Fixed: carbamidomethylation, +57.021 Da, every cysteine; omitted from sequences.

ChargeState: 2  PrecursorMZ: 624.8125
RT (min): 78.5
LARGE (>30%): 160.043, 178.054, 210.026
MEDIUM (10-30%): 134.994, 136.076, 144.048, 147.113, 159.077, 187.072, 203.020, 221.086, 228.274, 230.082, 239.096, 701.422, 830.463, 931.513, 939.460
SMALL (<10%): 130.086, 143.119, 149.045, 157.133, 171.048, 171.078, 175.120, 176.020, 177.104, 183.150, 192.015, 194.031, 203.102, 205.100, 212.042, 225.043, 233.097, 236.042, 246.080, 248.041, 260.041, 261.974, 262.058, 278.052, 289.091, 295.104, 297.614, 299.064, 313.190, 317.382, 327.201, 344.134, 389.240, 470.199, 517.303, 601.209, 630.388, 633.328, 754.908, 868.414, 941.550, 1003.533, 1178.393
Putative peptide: DAMTEALQLEK
How sure: confident
Competing matches: none
Monoisotopic mass: 1247.6068 Da
Backbone bonds with an ion: 8 of 10
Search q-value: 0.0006
Identified fragments:
159.077 a2
931.513 y8
187.072 b2
701.422 y6
147.113 y1
830.463 y7
130.086 y1-NH3
389.240 y3
517.303 y4
630.388 y5

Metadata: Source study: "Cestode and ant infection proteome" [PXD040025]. Organism(s): Temnothorax nylanderi. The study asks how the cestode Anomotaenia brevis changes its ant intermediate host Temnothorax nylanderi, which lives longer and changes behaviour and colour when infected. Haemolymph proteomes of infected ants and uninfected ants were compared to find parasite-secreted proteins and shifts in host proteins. Cleavage enzyme: trypsin. Acquisition details: instrument Q Exactive HF, fragmentation HCD.